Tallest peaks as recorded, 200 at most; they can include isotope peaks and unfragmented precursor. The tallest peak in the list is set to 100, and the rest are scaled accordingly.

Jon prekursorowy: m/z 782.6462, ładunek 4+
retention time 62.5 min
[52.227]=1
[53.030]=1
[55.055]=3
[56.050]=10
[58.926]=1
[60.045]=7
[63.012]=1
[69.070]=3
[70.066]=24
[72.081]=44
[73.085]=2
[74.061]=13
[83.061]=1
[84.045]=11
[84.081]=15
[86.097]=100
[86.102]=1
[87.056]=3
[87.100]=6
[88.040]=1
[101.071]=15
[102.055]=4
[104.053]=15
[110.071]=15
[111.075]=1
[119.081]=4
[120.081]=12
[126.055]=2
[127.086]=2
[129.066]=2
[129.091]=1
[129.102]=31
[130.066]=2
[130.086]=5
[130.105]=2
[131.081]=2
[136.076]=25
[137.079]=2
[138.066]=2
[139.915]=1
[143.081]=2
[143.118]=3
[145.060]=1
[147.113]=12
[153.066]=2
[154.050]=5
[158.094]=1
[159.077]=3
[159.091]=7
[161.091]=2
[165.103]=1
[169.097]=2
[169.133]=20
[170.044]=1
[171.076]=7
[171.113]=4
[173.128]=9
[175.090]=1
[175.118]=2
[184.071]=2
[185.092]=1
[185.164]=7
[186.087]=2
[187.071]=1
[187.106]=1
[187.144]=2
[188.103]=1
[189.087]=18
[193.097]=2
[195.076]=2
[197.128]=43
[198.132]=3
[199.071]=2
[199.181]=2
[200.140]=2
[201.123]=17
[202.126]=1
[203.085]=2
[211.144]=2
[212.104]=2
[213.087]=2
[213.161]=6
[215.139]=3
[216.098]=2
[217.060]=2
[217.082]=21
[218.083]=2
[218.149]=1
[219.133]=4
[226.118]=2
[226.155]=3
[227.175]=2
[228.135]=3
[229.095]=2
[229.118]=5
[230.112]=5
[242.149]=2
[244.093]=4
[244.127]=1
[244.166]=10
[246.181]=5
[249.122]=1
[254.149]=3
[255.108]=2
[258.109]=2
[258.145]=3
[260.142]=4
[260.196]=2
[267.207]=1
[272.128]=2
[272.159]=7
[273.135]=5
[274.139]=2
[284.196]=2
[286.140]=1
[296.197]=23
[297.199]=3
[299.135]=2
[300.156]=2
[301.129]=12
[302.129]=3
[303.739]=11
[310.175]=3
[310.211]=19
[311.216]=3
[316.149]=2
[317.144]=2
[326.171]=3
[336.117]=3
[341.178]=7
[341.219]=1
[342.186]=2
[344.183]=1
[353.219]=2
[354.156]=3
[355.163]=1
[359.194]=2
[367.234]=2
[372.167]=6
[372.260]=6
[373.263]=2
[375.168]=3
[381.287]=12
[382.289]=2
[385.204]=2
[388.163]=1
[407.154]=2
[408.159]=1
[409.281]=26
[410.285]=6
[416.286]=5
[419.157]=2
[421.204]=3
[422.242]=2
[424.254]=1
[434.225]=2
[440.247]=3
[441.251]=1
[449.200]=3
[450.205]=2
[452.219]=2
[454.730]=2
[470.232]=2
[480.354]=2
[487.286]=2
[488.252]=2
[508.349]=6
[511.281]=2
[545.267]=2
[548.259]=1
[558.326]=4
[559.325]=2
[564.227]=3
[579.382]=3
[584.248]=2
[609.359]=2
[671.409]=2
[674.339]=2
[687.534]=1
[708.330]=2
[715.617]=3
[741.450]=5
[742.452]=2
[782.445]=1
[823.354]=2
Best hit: MKDLGYDISTQSGLTVAMTDVTELADKPK
Probability correct: 0.90
Alternative assignments: nothing close
Molecular formula: C134H223N33O48S2
Precursor error: +2.9 ppm
Intensity explained: 43%
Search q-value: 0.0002
Source protein: DNA-directed RNA polymerase subunit beta' (rpoC, A0A3F3H2A3)
Position in protein: 644-672
Neutral mass: 3126.556 Da
Annotated peaks:
| m/z | ion |
|---|---|
| 60.045 | imm. S |
| 70.066 | imm. P |
| 72.081 | imm. V |
| 73.085 | imm. V 13C |
| 74.061 | y1++ |
| 84.045 | imm. E-H2O |
| 84.081 | imm. K-NH3 |
| 86.097 | imm. L/I |
| 87.100 | imm. L/I 13C |
| 88.040 | imm. D |
| 101.071 | imm. Q |
| 102.055 | imm. E |
| 104.053 | imm. M |
| 129.102 | y1-H2O |
| 130.086 | y1-NH3 |
| 130.105 | y1-H2O 13C |
| 136.076 | imm. Y |
| 137.079 | imm. Y 13C |
| 147.113 | y1 |
| 226.155 | y2-H2O |
| 244.166 | y2 |
| 254.149 | int(GLT-H2O) |
| 258.145 | int(SGL) |
| 260.142 | b2 |
| 272.159 | int(GLT) |
| 286.140 | int(DLG) |
| 299.135 | int(STQ-H2O) |
| 300.156 | int(LAD) |
| 316.149 | int(DIS) |
| 317.144 | int(STQ) |
| 326.171 | int(TEL-H2O) |
| 336.117 | int(GYD) |
| 341.178 | int(DKP) |
| 344.183 | int(TEL) |
| 359.194 | int(SGLT) |
| 372.260 | y3 |
| 373.263 | y3 13C |
| 375.168 | b3 |
| 419.157 | int(AMTD) |
| 449.200 | int(DLGY) |
| 450.205 | int(DLGY) 13C |
| 487.286 | y4 |
| 488.252 | b4 |
| 545.267 | b5 |
| 558.326 | y5 |
| 559.325 | y5 13C |
| 671.409 | y6 |
| 674.339 | y12++ |
| 708.330 | b6 |
| 823.354 | b7 |
Likely interfering peptide: VPVIVAEDPLDAVVK/2 at m/z 782.45, with b2 197.128, y2 246.181, b3 296.197, b4 409.281, y4 416.286, b5 508.349, b6 579.382, y7 741.450

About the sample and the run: organism=Fructobacillus tropaeoli. Conditions of this sample: strain: CRL 2034; material: cell-free extract; medium: MRSf; time: 24 h growth; extract: size-exclusion chromatography selenium peak fraction, trypsin digest. Protein digestion was performed with trypsin. Recorded with HCD fragmentation (instrument: Q Exactive HF).